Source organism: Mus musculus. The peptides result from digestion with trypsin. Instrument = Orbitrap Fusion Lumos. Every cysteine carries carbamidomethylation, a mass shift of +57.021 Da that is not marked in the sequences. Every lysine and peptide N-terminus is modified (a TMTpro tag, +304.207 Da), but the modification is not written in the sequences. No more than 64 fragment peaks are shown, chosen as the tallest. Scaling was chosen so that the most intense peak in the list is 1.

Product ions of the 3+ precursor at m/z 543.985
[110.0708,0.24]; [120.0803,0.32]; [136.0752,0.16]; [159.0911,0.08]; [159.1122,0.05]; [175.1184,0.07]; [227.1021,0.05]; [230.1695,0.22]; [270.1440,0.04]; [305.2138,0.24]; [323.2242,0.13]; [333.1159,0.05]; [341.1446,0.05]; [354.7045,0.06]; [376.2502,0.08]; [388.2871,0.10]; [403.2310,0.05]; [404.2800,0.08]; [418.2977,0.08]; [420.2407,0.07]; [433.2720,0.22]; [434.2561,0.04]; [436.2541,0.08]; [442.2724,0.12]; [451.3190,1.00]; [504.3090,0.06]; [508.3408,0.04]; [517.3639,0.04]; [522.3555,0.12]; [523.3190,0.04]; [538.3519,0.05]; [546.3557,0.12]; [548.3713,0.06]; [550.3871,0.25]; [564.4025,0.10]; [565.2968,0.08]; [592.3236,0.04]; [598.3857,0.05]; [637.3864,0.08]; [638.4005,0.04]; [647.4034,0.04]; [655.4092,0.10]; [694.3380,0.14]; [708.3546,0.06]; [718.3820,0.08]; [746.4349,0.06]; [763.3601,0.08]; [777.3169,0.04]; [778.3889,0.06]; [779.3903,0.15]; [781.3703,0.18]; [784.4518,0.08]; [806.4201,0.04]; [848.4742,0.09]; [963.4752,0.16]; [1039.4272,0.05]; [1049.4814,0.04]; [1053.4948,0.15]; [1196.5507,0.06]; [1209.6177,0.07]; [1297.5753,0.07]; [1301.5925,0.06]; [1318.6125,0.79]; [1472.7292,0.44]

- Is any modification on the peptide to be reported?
  No reportable modification.

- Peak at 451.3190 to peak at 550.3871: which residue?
  It works out to 99.0681, which fits valine (V) (residue mass 99.0684).

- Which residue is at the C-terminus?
  K, that is, lysine.

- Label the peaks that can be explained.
  451.32  y1
550.39  y2
436.25  b1
565.30  b2
694.34  b3
781.37  b4
763.36  b4-H2O
963.48  b6-H2O
305.21  tag ion

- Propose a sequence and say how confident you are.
  MEESLSVVK, probability 99%

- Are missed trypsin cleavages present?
  There are none.

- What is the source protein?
  Vacuolar fusion protein CCZ1 homolog (Ccz1, Q8C1Y8), residues 211 to 219.

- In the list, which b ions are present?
  b1, b2, b3 and b4.